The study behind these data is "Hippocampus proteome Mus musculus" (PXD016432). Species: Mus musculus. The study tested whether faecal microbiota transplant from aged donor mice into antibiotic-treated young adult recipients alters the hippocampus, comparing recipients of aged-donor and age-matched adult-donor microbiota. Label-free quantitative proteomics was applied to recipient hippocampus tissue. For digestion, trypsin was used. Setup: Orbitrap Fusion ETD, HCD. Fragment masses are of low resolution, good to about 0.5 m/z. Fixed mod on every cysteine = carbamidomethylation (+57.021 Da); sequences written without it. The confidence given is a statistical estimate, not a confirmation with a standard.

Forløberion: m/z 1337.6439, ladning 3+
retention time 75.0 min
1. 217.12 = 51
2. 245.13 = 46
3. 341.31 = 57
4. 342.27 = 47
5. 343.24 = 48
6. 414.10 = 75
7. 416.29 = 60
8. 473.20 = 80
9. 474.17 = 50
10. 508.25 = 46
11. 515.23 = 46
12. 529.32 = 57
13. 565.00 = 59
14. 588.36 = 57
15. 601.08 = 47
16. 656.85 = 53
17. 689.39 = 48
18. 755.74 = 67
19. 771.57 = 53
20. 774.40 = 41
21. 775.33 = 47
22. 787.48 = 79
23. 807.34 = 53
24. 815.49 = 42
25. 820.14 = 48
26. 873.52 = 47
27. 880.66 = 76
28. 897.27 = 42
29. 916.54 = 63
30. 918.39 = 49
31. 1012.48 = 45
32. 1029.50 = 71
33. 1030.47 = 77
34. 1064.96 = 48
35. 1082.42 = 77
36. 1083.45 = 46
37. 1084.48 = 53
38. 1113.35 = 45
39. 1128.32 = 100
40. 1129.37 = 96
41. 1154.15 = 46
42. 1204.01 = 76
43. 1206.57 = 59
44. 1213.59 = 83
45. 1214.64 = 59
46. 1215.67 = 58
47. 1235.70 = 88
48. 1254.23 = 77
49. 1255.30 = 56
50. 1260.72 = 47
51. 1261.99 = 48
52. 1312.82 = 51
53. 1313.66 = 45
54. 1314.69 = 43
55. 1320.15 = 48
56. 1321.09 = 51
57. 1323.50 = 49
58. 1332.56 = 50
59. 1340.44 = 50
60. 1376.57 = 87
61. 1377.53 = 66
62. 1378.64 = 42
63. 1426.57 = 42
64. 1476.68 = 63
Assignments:
  341.31 y3
  529.32 y5
  807.34 y7
  1476.68 y12
  1235.70 y20^2
  416.29 b4
  787.48 b8
  916.54 b9
  1029.50 b10
  565.00 b11^2
  1312.82 b13
  771.57 b15^2
  820.14 b16^2
  1313.66 b13 M+1
Suggested sequence: AAICSGKVEIVAINDPFIDLNYMVYMFQ(deam)YDSTHGK
Confidence: low
Other contenders: AAICSGKVEIVAINDPFIDLNYMVYMFQYDSTHGK at M+1 (very low); AAICSGKVEIVAINDPFIDLN(deam)YMVYMFQYDSTHGK (very low)